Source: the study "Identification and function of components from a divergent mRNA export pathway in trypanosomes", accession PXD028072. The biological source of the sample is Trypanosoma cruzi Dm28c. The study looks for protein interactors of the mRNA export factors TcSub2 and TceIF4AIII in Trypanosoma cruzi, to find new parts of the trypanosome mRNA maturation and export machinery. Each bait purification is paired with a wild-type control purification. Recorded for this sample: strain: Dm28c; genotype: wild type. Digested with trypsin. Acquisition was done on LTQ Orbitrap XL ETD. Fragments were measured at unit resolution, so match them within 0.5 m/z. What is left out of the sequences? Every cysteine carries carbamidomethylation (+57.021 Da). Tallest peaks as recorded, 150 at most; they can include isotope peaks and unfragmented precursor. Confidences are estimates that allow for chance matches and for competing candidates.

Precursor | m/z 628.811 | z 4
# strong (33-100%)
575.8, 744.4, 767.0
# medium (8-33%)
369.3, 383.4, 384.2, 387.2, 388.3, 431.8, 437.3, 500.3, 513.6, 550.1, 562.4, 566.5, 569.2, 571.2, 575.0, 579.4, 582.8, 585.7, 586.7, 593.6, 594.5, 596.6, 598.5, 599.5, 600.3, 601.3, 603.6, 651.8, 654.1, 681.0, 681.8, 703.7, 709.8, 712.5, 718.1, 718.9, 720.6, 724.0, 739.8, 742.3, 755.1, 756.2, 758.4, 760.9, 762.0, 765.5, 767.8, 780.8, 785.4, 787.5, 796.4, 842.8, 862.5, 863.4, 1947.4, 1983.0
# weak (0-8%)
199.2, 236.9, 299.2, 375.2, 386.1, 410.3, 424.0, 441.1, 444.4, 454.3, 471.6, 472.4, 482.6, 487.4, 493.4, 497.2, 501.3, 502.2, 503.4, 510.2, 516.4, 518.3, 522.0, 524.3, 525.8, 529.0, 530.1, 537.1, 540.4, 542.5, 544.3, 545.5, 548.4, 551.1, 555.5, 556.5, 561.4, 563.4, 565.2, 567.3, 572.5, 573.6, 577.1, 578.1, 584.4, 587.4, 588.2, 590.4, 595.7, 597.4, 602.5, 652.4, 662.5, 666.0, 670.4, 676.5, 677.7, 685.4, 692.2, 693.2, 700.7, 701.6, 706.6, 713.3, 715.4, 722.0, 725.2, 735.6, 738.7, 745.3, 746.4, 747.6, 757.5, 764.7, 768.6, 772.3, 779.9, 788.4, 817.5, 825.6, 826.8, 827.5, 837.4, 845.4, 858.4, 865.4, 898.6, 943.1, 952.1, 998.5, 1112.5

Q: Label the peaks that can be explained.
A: 767.0 -> y(19)+++, 744.4 -> b(13)++, 724.0 -> y(18)+++, 500.3 -> y(4)+, 862.5 -> y(7)+, 513.6 -> y(8)++, 431.8 -> y(7)++, 383.4 -> y(6)++, 369.3 -> y(3)-H2O+, 387.2 -> y(3)+, 569.2 -> b(5)-NH3+, 863.4 -> y(7)+ isotope, 765.5 -> y(6)+, 1112.5 -> y(9)+, 501.3 -> y(4)+ isotope, 472.4 -> b(4)+, 670.4 -> y(11)++, 845.4 -> y(7)-NH3+, 715.4 -> b(6)-H2O+, 454.3 -> b(4)-H2O+, 943.1 -> b(16)++

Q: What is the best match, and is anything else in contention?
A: TIKENFDHSTQVSYPHQLPDR (prob. 0.99)

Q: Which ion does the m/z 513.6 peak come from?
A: The peak at m/z 513.6 comes from y(8)++, that is, the last 8 residues (YPHQLPDR), charge 2+.